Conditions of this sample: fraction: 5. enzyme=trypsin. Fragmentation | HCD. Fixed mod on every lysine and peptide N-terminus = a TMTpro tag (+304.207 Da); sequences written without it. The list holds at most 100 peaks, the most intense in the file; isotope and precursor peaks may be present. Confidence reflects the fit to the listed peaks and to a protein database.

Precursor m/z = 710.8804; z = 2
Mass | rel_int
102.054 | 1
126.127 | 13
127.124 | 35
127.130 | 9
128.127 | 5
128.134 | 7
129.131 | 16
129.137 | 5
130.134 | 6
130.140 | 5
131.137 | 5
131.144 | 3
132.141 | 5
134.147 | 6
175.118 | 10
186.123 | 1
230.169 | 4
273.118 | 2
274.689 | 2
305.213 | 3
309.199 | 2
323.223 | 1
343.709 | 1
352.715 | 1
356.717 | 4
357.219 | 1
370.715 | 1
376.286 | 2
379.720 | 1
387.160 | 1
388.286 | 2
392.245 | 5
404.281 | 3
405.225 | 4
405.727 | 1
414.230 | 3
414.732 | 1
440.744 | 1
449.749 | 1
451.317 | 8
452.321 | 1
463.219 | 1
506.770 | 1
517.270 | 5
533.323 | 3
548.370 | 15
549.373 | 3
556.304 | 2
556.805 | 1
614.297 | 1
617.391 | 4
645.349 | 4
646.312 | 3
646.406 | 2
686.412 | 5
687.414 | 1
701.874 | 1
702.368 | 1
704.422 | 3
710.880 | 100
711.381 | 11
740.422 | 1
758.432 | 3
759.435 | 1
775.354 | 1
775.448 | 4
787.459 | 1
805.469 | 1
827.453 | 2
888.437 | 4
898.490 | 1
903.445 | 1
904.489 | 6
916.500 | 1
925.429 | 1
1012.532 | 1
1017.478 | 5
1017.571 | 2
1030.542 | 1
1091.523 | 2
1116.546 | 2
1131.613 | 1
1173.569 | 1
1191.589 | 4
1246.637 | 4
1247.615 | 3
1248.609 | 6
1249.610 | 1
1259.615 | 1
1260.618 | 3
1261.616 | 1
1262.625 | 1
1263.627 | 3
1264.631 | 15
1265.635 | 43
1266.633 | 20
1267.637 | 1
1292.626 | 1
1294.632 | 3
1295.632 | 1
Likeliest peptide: VELQ[+0.9840]ELNDR, 0.99
Chemical formula: C54[13C]7H102N14[15N]2O22
Calculated mass: 1419.7530 Da
Precursor error: -4.8 ppm
Intensity explained: 57%
Bonds covered: 8 of 8
Residues whose order the peaks leave open: none
Marked peaks:
p²⁺: 710.88
reporter: 127.12
reporter: 129.13
reporter: 126.13
p²⁺ M+1: 711.38
y1: 175.12
reporter: 127.13
reporter: 128.13
b5: 904.49
reporter: 134.15
reporter: 130.13
reporter: 129.14
reporter: 131.14
reporter: 128.13
reporter: 132.14
reporter: 130.14
y8: 1017.48
y4: 517.27
b4: 775.45
b8: 1246.64
y7: 888.44
y5: 646.31
b1: 404.28
b2: 533.32
whole tag: 305.21
reporter: 131.14
b3: 646.41
b6: 1017.57
a1: 376.29
y2-NH3: 273.12
y3-NH3: 387.16
p-H2O²⁺: 701.87
b7: 1131.61
y6: 775.35
imm. E: 102.05